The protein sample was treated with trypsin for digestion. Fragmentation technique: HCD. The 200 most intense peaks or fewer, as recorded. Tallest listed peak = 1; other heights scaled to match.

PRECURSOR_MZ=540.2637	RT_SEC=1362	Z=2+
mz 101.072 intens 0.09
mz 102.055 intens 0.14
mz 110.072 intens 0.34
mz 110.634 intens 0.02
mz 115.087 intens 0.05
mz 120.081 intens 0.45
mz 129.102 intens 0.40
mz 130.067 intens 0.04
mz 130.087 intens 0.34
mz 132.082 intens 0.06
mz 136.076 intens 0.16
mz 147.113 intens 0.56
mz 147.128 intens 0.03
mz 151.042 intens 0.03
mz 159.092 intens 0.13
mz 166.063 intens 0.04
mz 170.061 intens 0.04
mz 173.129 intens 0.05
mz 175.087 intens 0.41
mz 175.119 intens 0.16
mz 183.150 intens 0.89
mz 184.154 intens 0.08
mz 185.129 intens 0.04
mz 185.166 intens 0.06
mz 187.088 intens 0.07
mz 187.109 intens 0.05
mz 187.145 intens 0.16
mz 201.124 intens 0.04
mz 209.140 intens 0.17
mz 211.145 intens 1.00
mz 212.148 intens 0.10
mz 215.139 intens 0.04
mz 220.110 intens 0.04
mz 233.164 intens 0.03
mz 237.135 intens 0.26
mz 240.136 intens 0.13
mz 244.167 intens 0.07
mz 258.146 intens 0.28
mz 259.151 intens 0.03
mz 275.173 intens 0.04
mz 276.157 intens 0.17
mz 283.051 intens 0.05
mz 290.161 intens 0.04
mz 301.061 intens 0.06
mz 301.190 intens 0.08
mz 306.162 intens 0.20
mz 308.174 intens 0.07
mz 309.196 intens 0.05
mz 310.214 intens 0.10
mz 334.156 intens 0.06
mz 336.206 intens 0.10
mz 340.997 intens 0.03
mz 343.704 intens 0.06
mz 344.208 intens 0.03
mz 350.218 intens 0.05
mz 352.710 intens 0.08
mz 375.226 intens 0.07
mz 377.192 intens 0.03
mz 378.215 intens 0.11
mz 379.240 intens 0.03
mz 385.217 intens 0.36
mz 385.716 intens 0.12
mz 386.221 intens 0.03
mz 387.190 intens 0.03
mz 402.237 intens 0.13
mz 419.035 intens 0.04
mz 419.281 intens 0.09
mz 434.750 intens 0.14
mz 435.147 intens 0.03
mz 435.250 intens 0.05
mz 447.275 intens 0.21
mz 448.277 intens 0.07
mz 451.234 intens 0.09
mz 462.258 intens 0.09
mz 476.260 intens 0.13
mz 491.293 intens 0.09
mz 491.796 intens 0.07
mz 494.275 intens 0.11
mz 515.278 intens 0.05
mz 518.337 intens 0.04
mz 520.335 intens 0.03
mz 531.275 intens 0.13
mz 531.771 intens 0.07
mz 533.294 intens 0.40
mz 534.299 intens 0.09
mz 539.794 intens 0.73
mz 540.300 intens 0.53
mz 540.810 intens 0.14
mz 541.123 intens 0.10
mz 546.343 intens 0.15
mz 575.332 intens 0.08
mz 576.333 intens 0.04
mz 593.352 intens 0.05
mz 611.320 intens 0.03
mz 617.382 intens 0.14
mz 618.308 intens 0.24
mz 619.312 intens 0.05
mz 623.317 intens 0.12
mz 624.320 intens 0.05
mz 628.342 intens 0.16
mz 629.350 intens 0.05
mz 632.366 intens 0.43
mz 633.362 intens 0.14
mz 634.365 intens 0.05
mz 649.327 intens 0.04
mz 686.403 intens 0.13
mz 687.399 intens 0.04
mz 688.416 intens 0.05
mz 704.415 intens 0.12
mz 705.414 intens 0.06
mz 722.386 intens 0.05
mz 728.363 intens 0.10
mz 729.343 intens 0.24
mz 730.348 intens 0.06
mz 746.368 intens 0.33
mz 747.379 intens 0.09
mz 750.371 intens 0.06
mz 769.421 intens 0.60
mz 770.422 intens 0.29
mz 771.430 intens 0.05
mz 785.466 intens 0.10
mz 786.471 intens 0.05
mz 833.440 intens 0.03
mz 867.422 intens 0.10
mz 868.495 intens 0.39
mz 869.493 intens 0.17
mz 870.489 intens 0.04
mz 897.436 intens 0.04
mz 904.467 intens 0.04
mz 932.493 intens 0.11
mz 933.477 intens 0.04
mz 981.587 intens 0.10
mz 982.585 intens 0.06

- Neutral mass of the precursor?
  The m/z less the proton mass (1.00728), all multiplied by 2, is 1078.513 Da.

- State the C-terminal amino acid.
  K (lysine).

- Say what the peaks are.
  147.113 y1, 120.081 immonium F, 129.102 y1-H2O, 385.217 y4-NH3, 130.087 y1-NH3, 746.368 y7, 729.343 y7-NH3, 618.308 y6, 306.162 a2, 102.055 immonium E, 531.275 y5, 159.092 immonium W, 402.237 y4, 728.363 y7-H2O, 101.072 immonium Q, 747.379 y7 iso1, 301.190 y3, 244.167 y2, 730.348 y7-NH3 iso1, 334.156 b2, 619.312 y6 iso1, 386.221 y4-NH3 iso1

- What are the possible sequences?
  1. FWQSETGPK (confidence 99%)

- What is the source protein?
  Mitochondrial pyruvate carrier 2 (MPC2, P38857), residues 13 to 21.

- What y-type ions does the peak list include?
  y1, y2, y3, y4, y5, y6 and y7.

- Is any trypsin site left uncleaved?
  No missed cleavages.

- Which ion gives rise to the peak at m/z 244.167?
  m/z 244.167 is y2: the last 2 residues (PK), charge 1+.